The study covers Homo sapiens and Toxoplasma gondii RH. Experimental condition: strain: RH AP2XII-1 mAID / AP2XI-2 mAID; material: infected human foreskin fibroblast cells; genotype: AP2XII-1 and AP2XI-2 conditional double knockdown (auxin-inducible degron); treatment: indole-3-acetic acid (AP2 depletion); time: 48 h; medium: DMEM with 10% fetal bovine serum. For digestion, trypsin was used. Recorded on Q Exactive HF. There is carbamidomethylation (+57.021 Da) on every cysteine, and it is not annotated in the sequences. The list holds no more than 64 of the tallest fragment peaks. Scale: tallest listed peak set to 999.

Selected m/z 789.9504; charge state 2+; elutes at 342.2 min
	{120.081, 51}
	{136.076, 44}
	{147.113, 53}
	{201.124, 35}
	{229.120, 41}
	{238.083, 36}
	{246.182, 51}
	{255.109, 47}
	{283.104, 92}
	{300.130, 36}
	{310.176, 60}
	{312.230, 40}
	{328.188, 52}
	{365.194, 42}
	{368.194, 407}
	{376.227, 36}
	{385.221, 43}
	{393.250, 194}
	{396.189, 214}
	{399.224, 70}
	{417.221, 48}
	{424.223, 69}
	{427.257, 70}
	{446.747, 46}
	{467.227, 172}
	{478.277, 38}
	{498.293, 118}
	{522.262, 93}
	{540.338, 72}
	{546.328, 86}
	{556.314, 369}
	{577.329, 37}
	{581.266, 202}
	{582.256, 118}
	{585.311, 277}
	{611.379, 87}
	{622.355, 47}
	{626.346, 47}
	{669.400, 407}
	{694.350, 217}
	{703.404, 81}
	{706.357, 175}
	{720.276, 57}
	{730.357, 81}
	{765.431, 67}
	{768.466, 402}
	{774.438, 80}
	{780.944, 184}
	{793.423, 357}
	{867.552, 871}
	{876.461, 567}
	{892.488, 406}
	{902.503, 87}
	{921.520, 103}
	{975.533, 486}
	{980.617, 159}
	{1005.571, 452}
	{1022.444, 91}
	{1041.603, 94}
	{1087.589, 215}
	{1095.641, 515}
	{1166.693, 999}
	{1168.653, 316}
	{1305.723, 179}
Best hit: QGGGIADLVVLYFVK
Confidence: confident, 99%
Modified residues: none
Elemental formula: C75H119N17O20
Theoretical neutral mass: 1577.8817 Da
Bonds covered: 10 of 14
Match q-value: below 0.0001
Protein match: Lectin family protein (BN1205_075500, A0A0F7UWS3)
Residues: 414-428
Taxon: Toxoplasma gondii
Precursor neutral mass: 1577.886 Da
Order taken from the database: Q1-G4, L8-V9
Ion assignments: y1 147.113, y2 246.182, y3 393.250, y4 556.314, y5 669.400, y6 768.466, y8 980.617, y9 1095.641, y10 1166.693, b4 300.130, y3-NH3 376.227, b4-NH3 283.104, b5-NH3 396.189, b6-NH3 467.227, b7-H2O 581.266, b7-NH3 582.256, b8-H2O 694.350, b9-H2O 793.423, b10-H2O 892.488, b11-H2O 1005.571, b12-H2O 1168.653, precursor-H2O++ 780.944, internal-DL-CO 201.124, internal-DL 229.120, internal-LVV 312.230, internal-DLV 328.188, internal-ADLV 399.224, internal-LYF 424.223, internal-DLVV 427.257, imm F 120.081, imm Y 136.076